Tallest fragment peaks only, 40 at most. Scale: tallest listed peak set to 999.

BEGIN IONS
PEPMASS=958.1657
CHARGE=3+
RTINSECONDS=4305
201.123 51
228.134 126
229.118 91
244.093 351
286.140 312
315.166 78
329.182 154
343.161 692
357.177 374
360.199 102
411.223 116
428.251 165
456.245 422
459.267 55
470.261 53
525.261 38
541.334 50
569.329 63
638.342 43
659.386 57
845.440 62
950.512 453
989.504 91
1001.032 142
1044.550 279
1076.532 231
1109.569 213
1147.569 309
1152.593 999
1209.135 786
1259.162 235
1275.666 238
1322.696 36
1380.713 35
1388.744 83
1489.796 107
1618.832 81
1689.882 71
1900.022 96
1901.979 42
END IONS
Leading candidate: IDGAVISESTPIAETIKASSNESLVANR - near certain, 99%
Molecular formula: C121H206N34O46; Monoisotopic mass: 2871.4825 Da; Mass error: -2.5 ppm; Explained intensity: 91%; Bond coverage: 19 of 27; Source protein: Lamina-associated polypeptide 2, isoforms beta/delta/epsilon/gamma (Tmpo, Q61029); Position in protein: 269-296; Organism: Mus musculus; Observed mass: 2871.475 Da; Stretches of unproven order: I1-D2, S7-E8, P11-I12, S20-E22, S23-L24, A26-R28
Fragment ions: y3 at 360.20 | y4 at 459.27 | y6 at 659.39 | y9 at 989.50 | y10 at 1076.53 | y11 at 1147.57 | y12 at 1275.67 | y12 2+ at 638.34 | y13 at 1388.74 | y14 at 1489.80 | y15 at 1618.83 | y16 at 1689.88 | y16 2+ at 845.44 | y18 at 1900.02 | y18 2+ at 950.51 | y19 2+ at 1001.03 | y20 2+ at 1044.55 | y22 2+ at 1152.59 | y23 2+ at 1209.14 | y26 2+ at 1322.70 | b2 at 229.12 | b3 at 286.14 | b4 at 357.18 | b5 at 456.25 | b6 at 569.33 | a2 at 201.12 | a4 at 329.18 | a5 at 428.25 | a6 at 541.33 | int GAV at 228.13 | int NE at 244.09 | int DGAV at 343.16 | int PIAE at 411.22

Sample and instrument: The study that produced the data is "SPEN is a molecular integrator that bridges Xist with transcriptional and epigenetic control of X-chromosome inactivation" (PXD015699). Derived from Mus musculus. Sample conditions: material: nuclear extract; extract: GFP-trap immunoprecipitate. The digestion used trypsin. Instrument used: Q Exactive HF-X. Fragmentation used: HCD.